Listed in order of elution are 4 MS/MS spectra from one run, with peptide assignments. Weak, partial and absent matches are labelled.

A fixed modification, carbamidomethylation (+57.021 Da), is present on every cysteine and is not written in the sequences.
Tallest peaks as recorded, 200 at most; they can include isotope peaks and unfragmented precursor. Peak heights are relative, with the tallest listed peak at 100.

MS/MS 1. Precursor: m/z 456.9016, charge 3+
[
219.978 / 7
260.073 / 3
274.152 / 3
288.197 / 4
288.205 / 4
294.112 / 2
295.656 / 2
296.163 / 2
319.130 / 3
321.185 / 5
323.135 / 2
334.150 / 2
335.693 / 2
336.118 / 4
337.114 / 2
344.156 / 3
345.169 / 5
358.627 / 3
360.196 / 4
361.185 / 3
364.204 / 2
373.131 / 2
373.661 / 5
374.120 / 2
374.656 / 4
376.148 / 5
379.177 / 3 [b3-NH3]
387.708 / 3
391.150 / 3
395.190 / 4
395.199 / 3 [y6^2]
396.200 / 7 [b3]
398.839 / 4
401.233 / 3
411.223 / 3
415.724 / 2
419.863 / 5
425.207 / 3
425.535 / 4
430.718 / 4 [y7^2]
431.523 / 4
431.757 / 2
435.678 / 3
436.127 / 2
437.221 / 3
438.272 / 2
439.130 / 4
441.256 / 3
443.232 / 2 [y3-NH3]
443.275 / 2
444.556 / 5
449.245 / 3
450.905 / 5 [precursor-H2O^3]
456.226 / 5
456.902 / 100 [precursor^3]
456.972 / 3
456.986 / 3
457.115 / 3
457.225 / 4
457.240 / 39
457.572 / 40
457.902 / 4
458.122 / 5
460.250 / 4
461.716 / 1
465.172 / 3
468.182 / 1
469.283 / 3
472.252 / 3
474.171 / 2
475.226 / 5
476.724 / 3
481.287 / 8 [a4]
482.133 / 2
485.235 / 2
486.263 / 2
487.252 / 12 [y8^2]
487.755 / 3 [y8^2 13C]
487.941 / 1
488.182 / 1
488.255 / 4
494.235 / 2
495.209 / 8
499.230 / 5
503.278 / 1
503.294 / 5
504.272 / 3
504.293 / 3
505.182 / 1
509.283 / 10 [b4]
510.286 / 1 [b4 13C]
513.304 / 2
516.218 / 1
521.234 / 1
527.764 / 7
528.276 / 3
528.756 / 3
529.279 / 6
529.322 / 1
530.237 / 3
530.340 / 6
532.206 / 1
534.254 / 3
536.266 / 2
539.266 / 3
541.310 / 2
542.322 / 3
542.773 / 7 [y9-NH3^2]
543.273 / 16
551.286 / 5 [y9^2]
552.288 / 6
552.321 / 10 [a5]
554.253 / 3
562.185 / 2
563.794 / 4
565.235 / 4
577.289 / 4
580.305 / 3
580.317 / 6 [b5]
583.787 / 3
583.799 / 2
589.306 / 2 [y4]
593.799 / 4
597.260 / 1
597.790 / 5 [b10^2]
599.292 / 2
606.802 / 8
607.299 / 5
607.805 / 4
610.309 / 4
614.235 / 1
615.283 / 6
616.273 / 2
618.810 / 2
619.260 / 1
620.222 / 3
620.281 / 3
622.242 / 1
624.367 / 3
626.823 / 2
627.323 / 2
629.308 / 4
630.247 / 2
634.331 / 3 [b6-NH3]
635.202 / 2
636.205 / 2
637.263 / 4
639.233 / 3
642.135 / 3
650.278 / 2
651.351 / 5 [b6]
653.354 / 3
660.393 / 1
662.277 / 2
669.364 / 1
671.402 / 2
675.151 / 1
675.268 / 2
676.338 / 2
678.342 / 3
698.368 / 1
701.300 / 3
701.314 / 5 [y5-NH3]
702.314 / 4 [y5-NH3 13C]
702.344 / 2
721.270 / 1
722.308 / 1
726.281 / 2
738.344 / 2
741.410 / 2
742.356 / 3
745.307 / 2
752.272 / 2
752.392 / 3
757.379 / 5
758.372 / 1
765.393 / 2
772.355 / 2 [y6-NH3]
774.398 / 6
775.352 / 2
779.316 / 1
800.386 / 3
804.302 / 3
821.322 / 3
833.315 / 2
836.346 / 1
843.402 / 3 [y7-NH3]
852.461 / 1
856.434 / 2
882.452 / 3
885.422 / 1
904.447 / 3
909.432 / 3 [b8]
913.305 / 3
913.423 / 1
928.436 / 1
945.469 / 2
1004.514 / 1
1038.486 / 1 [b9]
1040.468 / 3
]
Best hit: (pyro)-QRQLAAEEERR (confidence 0.98)
Modifications: cyclisation to pyroglutamate on the N-terminus
Precursor error: -5.5 ppm
Backbone bonds with an ion: 9 of 10
Source protein: Plectin (PLEC, Q15149)
Order taken from the database: Q1-R2

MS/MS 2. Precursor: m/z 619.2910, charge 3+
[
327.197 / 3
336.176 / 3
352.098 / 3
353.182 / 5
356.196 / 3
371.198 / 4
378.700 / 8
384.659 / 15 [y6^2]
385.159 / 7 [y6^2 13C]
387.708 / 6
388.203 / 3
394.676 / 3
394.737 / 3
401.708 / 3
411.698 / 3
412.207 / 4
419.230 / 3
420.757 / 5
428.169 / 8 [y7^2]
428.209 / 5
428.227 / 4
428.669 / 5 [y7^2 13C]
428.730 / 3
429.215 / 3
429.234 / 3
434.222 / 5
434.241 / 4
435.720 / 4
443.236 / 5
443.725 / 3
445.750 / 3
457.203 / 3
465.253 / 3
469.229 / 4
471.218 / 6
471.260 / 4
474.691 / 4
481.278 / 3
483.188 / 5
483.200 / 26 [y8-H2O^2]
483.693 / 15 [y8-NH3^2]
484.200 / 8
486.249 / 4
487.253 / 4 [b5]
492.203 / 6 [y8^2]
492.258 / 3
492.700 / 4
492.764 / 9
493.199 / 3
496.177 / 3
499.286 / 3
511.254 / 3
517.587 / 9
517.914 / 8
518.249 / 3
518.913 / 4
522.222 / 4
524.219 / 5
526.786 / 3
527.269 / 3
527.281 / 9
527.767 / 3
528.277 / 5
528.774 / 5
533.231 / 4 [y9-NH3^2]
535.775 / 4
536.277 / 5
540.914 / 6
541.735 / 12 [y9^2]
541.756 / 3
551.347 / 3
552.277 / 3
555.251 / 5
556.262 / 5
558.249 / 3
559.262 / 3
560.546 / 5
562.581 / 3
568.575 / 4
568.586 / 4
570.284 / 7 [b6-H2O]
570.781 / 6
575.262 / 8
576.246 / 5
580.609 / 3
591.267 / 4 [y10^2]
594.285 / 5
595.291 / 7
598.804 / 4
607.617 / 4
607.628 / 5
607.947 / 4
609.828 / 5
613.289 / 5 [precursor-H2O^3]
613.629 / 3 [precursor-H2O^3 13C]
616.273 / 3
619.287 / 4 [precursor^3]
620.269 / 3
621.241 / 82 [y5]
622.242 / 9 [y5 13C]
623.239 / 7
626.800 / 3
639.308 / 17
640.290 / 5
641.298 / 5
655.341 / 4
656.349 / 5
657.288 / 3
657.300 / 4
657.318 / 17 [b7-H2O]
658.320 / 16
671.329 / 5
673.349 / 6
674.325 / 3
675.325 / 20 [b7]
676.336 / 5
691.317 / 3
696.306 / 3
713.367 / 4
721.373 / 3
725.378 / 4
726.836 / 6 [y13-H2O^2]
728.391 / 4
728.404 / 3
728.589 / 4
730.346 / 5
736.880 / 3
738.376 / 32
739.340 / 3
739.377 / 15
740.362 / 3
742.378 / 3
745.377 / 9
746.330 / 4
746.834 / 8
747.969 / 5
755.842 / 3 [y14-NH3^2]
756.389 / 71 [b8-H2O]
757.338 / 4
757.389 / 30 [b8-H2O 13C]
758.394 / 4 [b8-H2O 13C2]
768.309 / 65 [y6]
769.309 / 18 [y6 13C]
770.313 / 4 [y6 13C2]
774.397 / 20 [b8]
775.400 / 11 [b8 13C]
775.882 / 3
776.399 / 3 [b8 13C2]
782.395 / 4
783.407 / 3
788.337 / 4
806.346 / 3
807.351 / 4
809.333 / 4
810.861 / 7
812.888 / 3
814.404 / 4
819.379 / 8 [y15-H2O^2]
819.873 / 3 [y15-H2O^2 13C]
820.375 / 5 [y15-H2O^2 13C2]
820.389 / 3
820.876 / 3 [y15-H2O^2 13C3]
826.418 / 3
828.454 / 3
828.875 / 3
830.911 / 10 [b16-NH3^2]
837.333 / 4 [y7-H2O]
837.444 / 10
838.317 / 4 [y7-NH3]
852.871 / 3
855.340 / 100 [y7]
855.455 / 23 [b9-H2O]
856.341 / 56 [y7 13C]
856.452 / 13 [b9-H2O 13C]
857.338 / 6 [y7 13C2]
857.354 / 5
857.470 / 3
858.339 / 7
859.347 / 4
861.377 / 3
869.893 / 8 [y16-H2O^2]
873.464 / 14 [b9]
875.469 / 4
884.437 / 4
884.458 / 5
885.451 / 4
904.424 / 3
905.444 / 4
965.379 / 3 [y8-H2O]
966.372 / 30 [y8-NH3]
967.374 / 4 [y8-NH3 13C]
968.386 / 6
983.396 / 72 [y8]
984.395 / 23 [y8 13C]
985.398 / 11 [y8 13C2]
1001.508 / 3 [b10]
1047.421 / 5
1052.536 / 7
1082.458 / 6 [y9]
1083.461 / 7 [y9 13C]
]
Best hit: VTQGTTSVVQSFNRGDC (confidence 0.90)
Modifications: only the fixed ones
Precursor error: -1.0 ppm
Backbone bonds with an ion: 7 of 16
Order taken from the database: V1-T5, T6-S7, N13-C17

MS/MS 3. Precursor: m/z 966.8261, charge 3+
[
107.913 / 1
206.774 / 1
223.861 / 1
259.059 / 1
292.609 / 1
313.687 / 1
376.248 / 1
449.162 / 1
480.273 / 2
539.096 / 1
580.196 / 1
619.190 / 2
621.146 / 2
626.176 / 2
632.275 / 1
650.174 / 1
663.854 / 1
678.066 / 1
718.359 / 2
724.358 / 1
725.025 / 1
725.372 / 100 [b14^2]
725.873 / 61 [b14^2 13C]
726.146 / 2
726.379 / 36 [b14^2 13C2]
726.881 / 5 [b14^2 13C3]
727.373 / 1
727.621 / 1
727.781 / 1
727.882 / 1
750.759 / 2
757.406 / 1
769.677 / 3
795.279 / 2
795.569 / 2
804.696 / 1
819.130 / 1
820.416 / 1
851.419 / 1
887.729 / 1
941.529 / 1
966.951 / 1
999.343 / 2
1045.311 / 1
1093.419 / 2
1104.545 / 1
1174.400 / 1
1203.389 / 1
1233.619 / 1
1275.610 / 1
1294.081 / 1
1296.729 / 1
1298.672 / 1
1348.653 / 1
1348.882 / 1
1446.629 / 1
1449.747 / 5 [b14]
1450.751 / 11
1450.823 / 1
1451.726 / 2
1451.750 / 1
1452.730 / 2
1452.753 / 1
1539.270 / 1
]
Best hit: APLGPRESGGHHRPGSYLDM(ox)KIHLEK (confidence 0.60)

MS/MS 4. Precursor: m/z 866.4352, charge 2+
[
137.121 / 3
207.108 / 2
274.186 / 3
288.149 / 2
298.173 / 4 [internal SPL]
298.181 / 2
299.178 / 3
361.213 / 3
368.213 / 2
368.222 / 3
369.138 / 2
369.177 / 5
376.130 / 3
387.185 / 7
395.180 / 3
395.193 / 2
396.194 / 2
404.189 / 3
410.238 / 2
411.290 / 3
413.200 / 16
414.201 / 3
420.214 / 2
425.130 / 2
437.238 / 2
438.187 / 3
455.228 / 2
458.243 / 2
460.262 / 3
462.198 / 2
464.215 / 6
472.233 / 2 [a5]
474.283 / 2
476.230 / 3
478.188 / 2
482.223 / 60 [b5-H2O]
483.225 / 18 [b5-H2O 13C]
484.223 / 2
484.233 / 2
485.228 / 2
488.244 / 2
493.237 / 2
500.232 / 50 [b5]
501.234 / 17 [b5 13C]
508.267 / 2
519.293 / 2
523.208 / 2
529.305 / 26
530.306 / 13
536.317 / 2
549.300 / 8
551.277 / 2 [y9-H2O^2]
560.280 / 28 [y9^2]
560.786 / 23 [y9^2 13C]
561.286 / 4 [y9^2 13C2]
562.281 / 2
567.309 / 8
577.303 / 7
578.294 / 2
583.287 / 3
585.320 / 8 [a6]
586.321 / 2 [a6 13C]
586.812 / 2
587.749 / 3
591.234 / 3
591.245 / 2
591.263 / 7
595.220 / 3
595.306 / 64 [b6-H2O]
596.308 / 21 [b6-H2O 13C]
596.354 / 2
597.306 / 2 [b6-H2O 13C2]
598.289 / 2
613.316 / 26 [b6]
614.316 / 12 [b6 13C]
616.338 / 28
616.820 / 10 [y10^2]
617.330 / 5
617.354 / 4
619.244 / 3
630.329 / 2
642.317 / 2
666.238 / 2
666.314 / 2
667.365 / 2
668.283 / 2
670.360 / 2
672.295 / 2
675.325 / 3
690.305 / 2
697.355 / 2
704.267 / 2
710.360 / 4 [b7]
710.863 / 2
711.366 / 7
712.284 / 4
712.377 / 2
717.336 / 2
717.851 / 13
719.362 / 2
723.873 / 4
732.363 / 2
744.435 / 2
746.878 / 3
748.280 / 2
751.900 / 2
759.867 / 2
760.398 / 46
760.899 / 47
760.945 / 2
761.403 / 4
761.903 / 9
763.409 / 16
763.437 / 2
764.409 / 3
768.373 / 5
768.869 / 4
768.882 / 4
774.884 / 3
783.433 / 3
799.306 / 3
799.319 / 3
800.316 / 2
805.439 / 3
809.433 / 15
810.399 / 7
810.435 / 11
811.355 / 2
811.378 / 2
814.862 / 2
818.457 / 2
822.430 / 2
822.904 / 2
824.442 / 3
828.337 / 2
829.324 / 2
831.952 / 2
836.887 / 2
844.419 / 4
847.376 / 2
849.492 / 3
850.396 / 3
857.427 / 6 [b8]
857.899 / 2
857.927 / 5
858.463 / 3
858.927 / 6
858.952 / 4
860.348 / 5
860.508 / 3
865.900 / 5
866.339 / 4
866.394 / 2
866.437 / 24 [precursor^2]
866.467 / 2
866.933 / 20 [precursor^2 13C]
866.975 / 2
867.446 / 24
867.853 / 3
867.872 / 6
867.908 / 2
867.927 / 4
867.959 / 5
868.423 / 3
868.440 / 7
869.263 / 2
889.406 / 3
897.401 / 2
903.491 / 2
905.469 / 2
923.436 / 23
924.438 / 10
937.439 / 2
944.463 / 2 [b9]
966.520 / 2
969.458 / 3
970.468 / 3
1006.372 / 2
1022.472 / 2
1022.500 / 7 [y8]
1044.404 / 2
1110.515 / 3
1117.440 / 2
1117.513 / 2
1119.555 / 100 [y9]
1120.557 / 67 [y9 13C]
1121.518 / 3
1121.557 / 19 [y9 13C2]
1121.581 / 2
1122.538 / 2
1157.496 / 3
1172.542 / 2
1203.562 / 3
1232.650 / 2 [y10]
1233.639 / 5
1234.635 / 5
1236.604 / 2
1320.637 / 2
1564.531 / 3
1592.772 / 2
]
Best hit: EAELGLPFSPLCDRK (confidence 0.65)

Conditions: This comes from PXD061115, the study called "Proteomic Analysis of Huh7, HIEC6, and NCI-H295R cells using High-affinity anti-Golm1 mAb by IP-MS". Source organism: Homo sapiens. Sample details: strain: HIEC-6; treatment: control IgG pull-down; extract: immunoprecipitation. Protein digestion was performed with trypsin. Run on Bruker Daltonics timsTOF series.